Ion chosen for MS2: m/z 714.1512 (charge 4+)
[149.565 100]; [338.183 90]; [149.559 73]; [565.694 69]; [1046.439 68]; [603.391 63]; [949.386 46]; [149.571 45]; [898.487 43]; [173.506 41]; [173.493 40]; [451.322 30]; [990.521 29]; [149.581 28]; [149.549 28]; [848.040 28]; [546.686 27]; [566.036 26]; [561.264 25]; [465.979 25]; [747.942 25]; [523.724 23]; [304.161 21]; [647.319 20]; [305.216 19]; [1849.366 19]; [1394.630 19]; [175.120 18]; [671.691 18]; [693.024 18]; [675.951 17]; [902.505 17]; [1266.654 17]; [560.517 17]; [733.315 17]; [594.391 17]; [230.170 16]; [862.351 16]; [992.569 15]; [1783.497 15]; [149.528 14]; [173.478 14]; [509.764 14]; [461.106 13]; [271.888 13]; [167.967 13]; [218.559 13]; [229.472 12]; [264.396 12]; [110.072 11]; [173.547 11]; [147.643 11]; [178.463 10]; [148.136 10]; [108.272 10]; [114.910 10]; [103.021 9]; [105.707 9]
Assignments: 175.12 is y1; 304.16 is y2; 305.22 is intact tag; 465.98 is b4+++; 523.72 is y9++; 546.69 is b6+++; 561.26 is y4; 565.69 is b7+++; 603.39 is b8+++; 733.32 is y6; 848.04 is b7++; 862.35 is y7; 949.39 is y8; 1046.44 is y9
Sequence: (+304.21)-K(+304.21)K(+304.21)PEIEGLPSEGDQEER
Conf.: 0.99
Modifications: a TMTpro tag on the N-terminus, a TMTpro tag on K1 and a TMTpro tag on K2
Chemical formula: C105[13C]21H208N26[15N]6O41
Precursor mass error: +1.9 ppm
Explained intensity: 31%
Backbone bonds with an ion: 10 of 16
Species: Mus musculus
Residues whose order the peaks leave open: K1-E4, I5-E6, G12-D13, Q14-E15

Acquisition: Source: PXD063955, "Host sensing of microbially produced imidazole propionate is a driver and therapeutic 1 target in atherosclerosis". Sample source (organism): Mus musculus. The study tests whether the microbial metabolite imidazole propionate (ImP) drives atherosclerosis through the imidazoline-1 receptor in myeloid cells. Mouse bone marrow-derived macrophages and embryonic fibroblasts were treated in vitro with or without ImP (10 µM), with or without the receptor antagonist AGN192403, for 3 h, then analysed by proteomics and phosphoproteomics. Digestion of the proteins employed trypsin. Spectra were recorded on Orbitrap Fusion using HCD fragmentation.